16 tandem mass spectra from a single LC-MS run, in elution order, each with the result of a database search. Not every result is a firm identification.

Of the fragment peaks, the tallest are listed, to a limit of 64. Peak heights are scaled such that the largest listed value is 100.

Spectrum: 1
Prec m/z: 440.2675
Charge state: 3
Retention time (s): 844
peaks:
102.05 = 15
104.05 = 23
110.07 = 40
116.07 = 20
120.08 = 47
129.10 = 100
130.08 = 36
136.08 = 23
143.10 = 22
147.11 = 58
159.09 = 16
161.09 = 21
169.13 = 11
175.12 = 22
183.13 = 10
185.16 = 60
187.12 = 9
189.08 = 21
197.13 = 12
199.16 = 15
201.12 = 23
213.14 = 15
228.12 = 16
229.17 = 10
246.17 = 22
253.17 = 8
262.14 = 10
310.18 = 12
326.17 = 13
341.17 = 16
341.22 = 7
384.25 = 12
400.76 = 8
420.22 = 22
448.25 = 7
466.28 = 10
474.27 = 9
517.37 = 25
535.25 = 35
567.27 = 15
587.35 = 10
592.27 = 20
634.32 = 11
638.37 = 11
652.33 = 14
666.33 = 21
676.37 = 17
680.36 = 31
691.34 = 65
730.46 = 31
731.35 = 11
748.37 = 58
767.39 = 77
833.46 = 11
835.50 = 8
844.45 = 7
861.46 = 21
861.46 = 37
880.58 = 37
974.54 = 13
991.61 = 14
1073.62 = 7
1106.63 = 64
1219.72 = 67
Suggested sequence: VIDRPGPPQLVK
Conf.: 0.70
Peak identities: {"y1": 147.11, "b3-H2O": 310.18, "y6(2+)": 341.22, "b4-H2O": 466.28, "b6": 638.37, "y8": 835.50, "y9": 991.61, "b10": 1073.62, "y10": 1106.63, "y11": 1219.72}

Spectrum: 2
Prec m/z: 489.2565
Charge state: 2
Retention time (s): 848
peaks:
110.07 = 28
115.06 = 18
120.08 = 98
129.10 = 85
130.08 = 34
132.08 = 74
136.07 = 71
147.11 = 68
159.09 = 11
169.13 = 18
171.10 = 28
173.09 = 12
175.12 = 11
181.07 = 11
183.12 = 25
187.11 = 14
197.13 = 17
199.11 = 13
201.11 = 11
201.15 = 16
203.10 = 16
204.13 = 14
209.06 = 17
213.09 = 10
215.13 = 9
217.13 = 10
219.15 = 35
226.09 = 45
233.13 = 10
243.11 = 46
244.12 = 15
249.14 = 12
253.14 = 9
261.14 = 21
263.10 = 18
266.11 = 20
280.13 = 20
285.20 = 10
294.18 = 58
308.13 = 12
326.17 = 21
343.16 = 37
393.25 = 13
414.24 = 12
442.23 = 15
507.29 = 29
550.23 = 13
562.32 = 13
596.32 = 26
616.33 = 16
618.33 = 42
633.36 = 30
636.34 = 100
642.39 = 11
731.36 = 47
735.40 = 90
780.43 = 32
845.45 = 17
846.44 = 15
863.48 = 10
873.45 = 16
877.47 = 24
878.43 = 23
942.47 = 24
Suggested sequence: VFEELGQR
Conf.: 0.50
Peak identities: {"immonium F": 120.08, "y1": 175.12, "a2": 219.15, "b5": 618.33, "y6": 731.36, "y7": 878.43}

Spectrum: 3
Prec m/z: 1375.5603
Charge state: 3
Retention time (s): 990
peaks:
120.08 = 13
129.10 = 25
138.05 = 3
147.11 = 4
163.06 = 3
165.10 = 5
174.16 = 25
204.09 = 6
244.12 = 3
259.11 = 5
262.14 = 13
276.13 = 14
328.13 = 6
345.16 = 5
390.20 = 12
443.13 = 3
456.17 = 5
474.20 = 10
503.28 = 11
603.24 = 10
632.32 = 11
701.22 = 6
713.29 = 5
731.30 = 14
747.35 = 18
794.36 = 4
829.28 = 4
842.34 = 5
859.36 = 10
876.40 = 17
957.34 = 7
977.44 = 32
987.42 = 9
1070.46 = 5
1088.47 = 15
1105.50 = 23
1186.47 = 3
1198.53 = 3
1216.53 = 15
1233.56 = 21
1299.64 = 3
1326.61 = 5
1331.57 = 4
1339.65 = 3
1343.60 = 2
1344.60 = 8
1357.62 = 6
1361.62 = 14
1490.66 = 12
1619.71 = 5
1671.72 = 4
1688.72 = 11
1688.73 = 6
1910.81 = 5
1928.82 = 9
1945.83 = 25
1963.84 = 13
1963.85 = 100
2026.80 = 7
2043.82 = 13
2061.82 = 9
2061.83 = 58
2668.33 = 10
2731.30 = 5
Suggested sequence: no reliable match

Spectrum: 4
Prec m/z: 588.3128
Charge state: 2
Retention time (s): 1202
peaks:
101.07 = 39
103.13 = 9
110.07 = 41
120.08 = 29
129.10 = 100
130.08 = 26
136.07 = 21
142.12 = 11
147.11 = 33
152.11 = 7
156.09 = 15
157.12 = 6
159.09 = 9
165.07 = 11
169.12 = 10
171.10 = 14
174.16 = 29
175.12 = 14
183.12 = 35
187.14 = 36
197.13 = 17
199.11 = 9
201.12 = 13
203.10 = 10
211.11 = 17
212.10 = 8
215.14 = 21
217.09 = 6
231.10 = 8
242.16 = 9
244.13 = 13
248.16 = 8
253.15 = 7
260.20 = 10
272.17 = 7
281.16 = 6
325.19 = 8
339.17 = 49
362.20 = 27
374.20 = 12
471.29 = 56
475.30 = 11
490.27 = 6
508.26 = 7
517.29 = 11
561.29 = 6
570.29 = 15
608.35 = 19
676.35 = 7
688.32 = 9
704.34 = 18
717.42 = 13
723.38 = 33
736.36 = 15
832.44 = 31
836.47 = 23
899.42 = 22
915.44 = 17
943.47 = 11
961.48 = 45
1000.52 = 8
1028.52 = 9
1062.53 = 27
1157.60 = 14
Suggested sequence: LTEDELINTK
Conf.: 0.99
Modified residues: none
Elemental formula: C50H86N12O20
Matched intensity: 20%
Order not shown by the fragments: E5-I7
Peak identities: {"y1": 147.11, "b2-H2O": 197.13, "b2": 215.14, "y2": 248.16, "y3": 362.20, "y6": 717.42, "y7": 832.44, "y8-H2O": 943.47, "y8": 961.48, "y9": 1062.53}

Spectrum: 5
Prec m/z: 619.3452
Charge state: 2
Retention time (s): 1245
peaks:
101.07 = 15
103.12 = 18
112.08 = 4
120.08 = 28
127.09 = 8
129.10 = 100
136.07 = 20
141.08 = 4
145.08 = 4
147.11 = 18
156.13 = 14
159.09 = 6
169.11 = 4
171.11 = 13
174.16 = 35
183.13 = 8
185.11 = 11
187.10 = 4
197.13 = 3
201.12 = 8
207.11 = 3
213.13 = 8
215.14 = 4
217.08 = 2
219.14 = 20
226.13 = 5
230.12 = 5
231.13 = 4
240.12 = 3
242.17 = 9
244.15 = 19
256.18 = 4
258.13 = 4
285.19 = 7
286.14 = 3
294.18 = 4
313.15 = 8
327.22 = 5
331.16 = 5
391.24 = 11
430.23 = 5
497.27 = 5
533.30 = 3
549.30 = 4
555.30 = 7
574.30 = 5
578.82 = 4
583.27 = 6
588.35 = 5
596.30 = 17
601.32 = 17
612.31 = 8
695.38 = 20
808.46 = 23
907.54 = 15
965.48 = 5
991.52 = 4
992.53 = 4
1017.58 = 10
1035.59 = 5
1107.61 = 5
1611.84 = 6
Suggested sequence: TTQVIVSNTFK
Conf.: 0.99
Modified residues: none
Elemental formula: C55H92N14O18
Matched intensity: 24%
Order not shown by the fragments: S7-T9, F10-K11
Peak identities: {"immonium Q": 101.07, "immonium F": 120.08, "y2": 294.18, "b3-H2O": 313.15, "b3": 331.16, "b4": 430.23, "y5": 596.30, "y6": 695.38, "y7": 808.46, "y8": 907.54, "y9-H2O": 1017.58, "y9": 1035.59}

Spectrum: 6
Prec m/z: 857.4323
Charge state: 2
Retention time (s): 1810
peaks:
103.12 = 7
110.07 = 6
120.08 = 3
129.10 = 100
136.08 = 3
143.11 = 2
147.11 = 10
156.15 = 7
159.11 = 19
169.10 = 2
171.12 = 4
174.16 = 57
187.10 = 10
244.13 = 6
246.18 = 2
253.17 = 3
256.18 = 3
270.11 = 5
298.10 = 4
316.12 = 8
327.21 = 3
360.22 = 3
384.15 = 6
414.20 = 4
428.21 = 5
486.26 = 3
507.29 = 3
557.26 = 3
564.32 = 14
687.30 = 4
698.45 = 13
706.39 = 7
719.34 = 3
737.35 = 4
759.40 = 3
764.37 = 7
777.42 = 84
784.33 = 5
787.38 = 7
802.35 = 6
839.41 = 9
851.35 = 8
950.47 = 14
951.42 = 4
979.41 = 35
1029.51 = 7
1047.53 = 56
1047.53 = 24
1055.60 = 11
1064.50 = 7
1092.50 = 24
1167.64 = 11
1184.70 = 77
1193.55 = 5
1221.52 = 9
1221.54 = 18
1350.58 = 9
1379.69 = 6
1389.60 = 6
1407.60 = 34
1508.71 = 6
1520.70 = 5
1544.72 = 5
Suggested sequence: unassigned

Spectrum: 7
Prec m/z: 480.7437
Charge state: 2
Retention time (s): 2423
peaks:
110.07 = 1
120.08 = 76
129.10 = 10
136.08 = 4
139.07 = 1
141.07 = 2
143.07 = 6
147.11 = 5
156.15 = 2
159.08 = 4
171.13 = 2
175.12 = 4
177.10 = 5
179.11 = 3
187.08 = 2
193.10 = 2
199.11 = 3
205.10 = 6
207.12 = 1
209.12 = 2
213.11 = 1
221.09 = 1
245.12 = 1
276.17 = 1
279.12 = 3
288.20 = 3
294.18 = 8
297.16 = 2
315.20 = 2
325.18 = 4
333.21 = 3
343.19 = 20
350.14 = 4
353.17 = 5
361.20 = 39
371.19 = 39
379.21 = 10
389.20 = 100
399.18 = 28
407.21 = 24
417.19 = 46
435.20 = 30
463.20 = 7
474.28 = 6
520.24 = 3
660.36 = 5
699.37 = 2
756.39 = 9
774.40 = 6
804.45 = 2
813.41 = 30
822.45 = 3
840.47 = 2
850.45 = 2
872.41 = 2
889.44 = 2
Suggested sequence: FGGYELFK
Conf.: 0.80
Peak identities: {"immonium F": 120.08, "y1-H2O": 129.10, "immonium Y": 136.08, "y1": 147.11, "a2": 177.10, "b2": 205.10, "y2-H2O": 276.17, "y2": 294.18, "internal GYE": 350.14, "y7(2+)": 407.21, "y5": 699.37, "y6": 756.39, "y7": 813.41}

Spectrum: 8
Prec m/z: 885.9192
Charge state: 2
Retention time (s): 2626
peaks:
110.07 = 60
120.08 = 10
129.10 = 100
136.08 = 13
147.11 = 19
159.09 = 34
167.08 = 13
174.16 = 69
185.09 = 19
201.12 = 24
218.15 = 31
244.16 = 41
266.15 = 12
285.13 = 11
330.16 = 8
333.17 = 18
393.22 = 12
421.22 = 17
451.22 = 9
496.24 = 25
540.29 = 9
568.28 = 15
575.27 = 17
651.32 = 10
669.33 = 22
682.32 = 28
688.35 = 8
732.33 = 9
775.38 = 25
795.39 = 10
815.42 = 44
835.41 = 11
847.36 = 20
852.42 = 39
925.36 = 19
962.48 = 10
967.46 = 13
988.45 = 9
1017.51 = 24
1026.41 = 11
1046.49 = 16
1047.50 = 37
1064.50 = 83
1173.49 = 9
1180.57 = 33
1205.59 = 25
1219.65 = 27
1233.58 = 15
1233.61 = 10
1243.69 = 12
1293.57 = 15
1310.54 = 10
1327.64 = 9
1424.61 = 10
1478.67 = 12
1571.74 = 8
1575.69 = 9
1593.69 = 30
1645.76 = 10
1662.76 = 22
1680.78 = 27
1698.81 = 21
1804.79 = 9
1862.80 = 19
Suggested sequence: TVENFYELSISEDPK
Conf.: 0.90
Modified residues: none
Elemental formula: C79H119N17O29
Matched intensity: 22%
Order not shown by the fragments: E7-L8, S11-P14
Peak identities: {"immonium F": 120.08, "y1-H2O": 129.10, "immonium Y": 136.08, "y1": 147.11, "b2": 201.12, "b3": 330.16, "y5": 575.27, "y6": 688.35, "y7": 775.38, "y14(2+)": 835.41, "y9": 1017.51, "y10": 1180.57, "y11": 1327.64}

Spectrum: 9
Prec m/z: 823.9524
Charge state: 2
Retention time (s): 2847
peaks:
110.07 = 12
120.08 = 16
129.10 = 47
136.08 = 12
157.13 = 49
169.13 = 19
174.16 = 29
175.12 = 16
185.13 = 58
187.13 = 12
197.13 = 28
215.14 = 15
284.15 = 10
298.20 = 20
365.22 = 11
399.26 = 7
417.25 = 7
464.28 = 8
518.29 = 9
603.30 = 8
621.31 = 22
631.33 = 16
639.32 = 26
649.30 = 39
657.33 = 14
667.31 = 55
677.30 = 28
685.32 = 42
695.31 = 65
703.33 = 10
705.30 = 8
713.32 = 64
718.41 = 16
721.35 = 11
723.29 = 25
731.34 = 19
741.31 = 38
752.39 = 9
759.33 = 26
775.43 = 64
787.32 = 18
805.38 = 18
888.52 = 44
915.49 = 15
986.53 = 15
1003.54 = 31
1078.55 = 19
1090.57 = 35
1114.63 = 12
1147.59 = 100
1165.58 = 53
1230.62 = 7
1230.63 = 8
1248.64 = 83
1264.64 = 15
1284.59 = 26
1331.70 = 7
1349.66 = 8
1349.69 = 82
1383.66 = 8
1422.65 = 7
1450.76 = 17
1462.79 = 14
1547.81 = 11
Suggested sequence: AILTTGSDLGSLTLER
Conf.: 0.99
Modified residues: none
Elemental formula: C70H123N19O26
Matched intensity: 39%
Order not shown by the fragments: A1-I2, S11-L12, L14-E15
Peak identities: {"a2": 157.13, "y1": 175.12, "b2": 185.13, "b4": 399.26, "y3": 417.25, "y4": 518.29, "y6": 718.41, "y7": 775.43, "y8": 888.52, "y9-NH3": 986.53, "y9": 1003.54, "y10": 1090.57, "y11": 1147.59, "y12-H2O": 1230.63, "y12": 1248.64, "y13-H2O": 1331.70, "y13": 1349.69, "y14": 1462.79}

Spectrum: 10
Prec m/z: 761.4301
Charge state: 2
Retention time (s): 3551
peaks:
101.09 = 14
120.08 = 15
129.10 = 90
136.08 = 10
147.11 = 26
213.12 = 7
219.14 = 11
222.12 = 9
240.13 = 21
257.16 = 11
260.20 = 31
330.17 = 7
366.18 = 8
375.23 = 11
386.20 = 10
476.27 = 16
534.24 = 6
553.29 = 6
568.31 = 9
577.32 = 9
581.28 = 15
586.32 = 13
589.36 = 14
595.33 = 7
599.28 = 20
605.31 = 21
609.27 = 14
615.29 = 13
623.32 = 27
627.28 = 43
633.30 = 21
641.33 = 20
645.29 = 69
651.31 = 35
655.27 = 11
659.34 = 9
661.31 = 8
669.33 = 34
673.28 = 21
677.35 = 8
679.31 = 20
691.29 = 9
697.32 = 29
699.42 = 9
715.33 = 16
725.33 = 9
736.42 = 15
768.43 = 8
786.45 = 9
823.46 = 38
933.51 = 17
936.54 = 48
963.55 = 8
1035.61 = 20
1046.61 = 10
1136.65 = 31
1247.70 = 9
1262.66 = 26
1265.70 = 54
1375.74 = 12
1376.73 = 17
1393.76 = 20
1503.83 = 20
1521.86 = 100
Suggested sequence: KQETVLSFLTDLK
Conf.: 0.99
Modified residues: none
Elemental formula: C69H116N16O22
Matched intensity: 47%
Order not shown by the fragments: none
Peak identities: {"immonium F": 120.08, "y1": 147.11, "b2": 257.16, "y2": 260.20, "internal ETV": 330.17, "y3": 375.23, "b3": 386.20, "y4": 476.27, "b5-H2O": 568.31, "b5": 586.32, "y5": 589.36, "b11-NH3(2+)": 623.32, "y6": 736.42, "b7-H2O": 768.43, "b7": 786.45, "y7": 823.46, "b8": 933.51, "y8": 936.54, "y9": 1035.61, "y10": 1136.65, "y11-H2O": 1247.70, "b11": 1262.66, "y11": 1265.70, "b12": 1375.74, "y12-NH3": 1376.73, "y12": 1393.76, "precursor": 1521.86}

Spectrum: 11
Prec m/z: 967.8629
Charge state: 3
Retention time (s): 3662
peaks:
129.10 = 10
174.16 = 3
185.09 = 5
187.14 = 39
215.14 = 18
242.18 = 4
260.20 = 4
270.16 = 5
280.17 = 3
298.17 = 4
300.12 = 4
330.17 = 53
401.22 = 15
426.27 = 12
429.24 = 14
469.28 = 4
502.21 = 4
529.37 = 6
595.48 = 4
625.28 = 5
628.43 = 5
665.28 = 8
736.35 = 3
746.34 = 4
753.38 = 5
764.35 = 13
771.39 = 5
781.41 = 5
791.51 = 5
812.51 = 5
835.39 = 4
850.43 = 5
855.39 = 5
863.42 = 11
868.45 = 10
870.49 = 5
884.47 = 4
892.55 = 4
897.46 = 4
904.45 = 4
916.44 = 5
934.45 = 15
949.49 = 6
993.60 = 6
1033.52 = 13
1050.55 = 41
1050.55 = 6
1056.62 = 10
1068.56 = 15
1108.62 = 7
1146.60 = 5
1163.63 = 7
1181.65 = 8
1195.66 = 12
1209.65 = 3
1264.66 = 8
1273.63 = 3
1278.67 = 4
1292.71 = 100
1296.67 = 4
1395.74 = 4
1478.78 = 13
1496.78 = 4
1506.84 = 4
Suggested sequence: TIDVPSLKPEESVTIPSDTTYVVAVLK
Conf.: 0.99
Modified residues: none
Elemental formula: C131H217N29O44
Matched intensity: 49%
Order not shown by the fragments: T1-I2, P5-E11, V23-V25, L26-K27
Peak identities: {"y1-H2O": 129.10, "internal PS": 185.09, "b2": 215.14, "y2": 260.20, "internal PSD": 300.12, "b3": 330.17, "b4": 429.24, "internal PSDTT": 502.21, "y5": 529.37, "y6": 628.43, "internal PSDTTY": 665.28, "y7": 791.51, "y8": 892.55, "y9": 993.60, "y10": 1108.62, "a11": 1181.65, "y11": 1195.66, "b11": 1209.65, "b12-H2O": 1278.67, "y12": 1292.71, "b12": 1296.67, "b13": 1395.74, "b14-H2O": 1478.78, "b14": 1496.78, "y14": 1506.84}

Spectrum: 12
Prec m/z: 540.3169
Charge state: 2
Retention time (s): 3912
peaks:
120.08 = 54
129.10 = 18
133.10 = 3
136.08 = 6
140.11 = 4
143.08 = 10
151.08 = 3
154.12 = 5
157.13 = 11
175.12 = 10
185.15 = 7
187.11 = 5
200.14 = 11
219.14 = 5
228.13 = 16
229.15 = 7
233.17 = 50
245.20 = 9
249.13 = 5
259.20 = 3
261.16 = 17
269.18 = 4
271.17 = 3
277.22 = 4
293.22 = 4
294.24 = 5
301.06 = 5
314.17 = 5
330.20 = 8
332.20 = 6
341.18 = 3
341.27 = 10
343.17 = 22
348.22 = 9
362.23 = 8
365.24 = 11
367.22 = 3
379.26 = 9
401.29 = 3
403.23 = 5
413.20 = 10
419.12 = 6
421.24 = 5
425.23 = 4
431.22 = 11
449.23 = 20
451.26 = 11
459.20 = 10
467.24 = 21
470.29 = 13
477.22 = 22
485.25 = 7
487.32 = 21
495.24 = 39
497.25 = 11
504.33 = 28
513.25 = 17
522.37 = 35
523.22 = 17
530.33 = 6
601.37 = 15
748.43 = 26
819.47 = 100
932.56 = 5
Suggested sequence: FIAFAELLR
Conf.: 0.99
Modified residues: none
Elemental formula: C53H82N12O12
Matched intensity: 35%
Order not shown by the fragments: none
Peak identities: {"immonium F": 120.08, "y1": 175.12, "a2": 233.17, "b2": 261.16, "y2-NH3": 271.17, "internal AEL": 314.17, "b3": 332.20, "y3": 401.29, "y4": 530.33, "y5": 601.37, "y6": 748.43, "y7": 819.47, "y8": 932.56}

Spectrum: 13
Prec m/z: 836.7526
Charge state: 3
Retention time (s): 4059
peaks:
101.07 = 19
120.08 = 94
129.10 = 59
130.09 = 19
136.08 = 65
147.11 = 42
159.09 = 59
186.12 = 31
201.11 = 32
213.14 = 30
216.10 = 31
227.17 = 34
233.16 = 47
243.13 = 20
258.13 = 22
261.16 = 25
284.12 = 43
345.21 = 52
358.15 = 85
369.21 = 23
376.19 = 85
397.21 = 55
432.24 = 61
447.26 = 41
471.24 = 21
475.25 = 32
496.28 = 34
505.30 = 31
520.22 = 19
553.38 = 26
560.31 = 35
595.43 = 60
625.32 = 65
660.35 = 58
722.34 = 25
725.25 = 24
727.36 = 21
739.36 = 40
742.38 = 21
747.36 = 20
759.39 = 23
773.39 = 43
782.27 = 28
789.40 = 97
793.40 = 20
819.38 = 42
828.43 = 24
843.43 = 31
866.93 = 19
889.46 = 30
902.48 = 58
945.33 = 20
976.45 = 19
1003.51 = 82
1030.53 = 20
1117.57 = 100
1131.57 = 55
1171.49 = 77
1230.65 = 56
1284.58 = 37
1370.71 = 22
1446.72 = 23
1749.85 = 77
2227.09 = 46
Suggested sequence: LFDVIGNPAFGM(ox)VQNDLTGNIEK
Conf.: 0.90
Modified residues: oxidation on M12
Elemental formula: C111H174N28O36S
Matched intensity: 32%
Order not shown by the fragments: L1-F2, I5-N7, P8-G11, V13-Q14, D16-T18, G19-E22
Peak identities: {"immonium Q": 101.07, "immonium F": 120.08, "y1-H2O": 129.10, "y1-NH3": 130.09, "y1": 147.11, "a2": 233.16, "b2": 261.16, "b3": 376.19, "a4": 447.26, "b4": 475.25, "y5": 560.31, "b7-NH3": 742.38, "y16-NH3(2+)": 866.93, "y8": 889.46, "y9": 1003.51, "b11": 1131.57, "y11": 1230.65, "y16": 1749.85}

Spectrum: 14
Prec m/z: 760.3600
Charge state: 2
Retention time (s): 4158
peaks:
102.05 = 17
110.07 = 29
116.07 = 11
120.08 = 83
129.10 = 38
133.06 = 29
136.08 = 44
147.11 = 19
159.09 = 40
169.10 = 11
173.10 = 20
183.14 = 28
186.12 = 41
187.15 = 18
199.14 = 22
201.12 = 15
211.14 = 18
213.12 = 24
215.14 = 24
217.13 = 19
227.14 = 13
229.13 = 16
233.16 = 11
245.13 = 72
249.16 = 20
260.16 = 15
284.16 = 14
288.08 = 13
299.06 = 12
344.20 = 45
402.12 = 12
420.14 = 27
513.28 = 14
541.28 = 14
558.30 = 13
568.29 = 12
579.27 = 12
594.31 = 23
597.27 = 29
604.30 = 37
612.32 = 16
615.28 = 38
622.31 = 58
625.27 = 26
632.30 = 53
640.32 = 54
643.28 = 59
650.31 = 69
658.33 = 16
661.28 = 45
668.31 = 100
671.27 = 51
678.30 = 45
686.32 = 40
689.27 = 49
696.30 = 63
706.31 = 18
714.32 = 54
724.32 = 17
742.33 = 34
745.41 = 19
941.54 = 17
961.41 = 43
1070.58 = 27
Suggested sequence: not identified

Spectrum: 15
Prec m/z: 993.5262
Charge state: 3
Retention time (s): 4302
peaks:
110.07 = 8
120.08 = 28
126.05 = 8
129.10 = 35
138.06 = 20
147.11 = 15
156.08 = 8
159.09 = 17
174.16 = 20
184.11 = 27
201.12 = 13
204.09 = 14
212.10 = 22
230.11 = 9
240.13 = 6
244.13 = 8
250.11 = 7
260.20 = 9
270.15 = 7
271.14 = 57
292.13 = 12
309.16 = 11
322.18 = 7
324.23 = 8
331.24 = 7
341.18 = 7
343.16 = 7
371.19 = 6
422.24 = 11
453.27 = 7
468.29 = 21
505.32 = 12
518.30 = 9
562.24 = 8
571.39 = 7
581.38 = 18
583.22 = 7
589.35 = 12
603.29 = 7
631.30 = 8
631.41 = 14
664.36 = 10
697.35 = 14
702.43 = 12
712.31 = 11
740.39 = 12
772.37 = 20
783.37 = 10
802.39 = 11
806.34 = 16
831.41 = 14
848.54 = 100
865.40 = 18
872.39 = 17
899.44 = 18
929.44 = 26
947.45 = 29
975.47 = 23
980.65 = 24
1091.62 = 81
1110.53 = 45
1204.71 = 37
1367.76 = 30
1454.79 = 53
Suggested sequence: NPPILETTEDLTSLSYLNEPAVLHAIK
Conf.: 0.99
Modified residues: none
Elemental formula: C134H216N32O44
Matched intensity: 51%
Order not shown by the fragments: N1-P2, L5-E6, T7-D10, L11-L14, N18-E19, P20-V22
Peak identities: {"immonium H": 110.07, "y1-H2O": 129.10, "y1": 147.11, "a2": 184.11, "internal SL": 201.12, "b2": 212.10, "y2": 260.20, "b3-NH3": 292.13, "b3": 309.16, "internal PIL": 324.23, "y3": 331.24, "b4": 422.24, "internal PILE": 453.27, "y4": 468.29, "b5-NH3": 518.30, "y5": 581.38, "internal PAVLHA": 589.35, "b6": 664.36, "y8": 848.54, "y10": 1091.62, "b10": 1110.53, "y11": 1204.71, "y12": 1367.76, "y13": 1454.79}

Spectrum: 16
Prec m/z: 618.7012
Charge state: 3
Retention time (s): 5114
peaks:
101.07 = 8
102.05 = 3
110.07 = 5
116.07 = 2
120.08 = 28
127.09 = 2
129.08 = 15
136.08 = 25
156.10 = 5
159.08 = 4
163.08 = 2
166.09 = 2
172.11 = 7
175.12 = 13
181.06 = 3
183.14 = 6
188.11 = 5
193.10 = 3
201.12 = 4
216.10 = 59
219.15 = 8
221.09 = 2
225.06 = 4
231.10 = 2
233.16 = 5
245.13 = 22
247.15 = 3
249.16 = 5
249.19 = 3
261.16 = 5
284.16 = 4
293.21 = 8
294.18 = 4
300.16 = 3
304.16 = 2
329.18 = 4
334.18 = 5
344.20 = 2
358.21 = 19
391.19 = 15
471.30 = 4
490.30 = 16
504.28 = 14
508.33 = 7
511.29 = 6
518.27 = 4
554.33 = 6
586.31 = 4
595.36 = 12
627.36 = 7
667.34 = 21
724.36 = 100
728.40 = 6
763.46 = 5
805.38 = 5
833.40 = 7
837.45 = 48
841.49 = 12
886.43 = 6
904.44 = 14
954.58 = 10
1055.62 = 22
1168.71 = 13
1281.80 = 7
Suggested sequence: TNIPFLLTLLTHPVFK
Conf.: 0.99
Modified residues: none
Elemental formula: C91H144N20O21
Matched intensity: 30%
Order not shown by the fragments: T1-N2, P4-F5, P13-V14, F15-K16
Peak identities: {"immonium H": 110.07, "immonium F": 120.08, "b2": 216.10, "y2": 294.18, "b3": 329.18, "internal PVF": 344.20, "internal IPFL": 471.30, "y4": 490.30, "y5": 627.36, "y6": 728.40, "y13(2+)": 763.46, "y7": 841.49, "y8": 954.58, "y9": 1055.62, "y10": 1168.71, "y11": 1281.80}

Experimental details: Digest: trypsin.